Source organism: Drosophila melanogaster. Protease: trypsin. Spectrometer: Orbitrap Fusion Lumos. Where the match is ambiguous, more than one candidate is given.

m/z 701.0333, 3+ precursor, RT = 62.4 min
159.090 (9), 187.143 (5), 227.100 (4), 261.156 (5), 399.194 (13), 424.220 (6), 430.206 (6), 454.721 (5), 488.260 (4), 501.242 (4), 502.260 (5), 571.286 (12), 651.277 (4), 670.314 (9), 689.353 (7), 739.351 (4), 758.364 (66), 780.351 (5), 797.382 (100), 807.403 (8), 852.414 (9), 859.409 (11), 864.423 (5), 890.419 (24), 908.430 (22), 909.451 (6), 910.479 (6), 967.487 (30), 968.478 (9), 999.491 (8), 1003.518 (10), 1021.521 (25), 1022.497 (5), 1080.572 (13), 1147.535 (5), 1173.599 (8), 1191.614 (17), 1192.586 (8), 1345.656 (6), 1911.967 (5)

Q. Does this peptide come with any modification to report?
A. No.

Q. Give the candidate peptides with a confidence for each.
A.
- SLDKEYATIIGIPEFYNK (prob. 99%)

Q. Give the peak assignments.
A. {"y(6)": 797.382, "y(8)": 967.487, "b(9)": 1021.521, "b(8)-H2O": 890.419, "b(8)": 908.430, "b(11)": 1191.614, "y(9)": 1080.572, "y(6)++": 399.194, "y(4)": 571.286, "b(9)-H2O": 1003.518, "b(11)-H2O": 1173.599, "y(7)": 910.479, "y(3)": 424.220, "y(2)": 261.156, "y(6)-NH3": 780.351, "b(8)++": 454.721, "b(9)-H2O++": 502.260, "internal PEFYN": 651.277}